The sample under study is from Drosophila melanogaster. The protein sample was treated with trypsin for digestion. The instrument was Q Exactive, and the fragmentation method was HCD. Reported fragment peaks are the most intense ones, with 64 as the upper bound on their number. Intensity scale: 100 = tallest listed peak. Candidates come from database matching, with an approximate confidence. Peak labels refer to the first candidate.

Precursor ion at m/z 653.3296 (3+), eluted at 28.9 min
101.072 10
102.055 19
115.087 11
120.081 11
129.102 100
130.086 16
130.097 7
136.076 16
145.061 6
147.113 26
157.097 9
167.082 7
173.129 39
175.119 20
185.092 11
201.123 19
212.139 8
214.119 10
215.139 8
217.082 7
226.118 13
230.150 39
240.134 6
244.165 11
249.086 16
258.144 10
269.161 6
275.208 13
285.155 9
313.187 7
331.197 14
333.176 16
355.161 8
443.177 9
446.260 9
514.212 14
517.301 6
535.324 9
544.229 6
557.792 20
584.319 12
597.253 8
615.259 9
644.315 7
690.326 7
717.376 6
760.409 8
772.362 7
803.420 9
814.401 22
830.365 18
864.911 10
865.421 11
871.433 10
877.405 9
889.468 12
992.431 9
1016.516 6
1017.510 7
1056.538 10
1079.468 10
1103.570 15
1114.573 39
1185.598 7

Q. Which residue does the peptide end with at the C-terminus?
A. Lysine, written K.

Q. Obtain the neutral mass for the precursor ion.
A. 1956.967 Da, the result of (m/z minus 1.00728) times 3.

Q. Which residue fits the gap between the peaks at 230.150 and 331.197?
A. Observed difference: 101.047. Matching residue: threonine (T). Residue mass: 101.048.

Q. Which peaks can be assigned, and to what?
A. y1 +K (147.113), y2 +K (275.208), y6 (760.409), y7 +E (889.468), y8 +Q (1017.510), y9 +P (1114.573), y9^2+ (557.792), y10 +A (1185.598), y14^2+ (814.401), y15^2+ +T (864.911), b2 +TK (230.150), b3 +T (331.197), b5^2+ +PS (258.144), b6 +E (644.315), y1-H2O (129.102), y1-NH3 (130.086), b2-H2O (212.139), b3-H2O (313.187), b3-H2O^2+ (157.097), int PQE (355.161), int PSEE (443.177), int PSEEA (514.212), immonium Q (101.072), immonium E (102.055)

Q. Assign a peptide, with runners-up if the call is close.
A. TKTPSEEAPQEEEQVKK (prob. 99%)

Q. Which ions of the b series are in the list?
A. b2, b3, b5 and b6.

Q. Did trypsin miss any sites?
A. The sequence shows 2: after K2 and K16.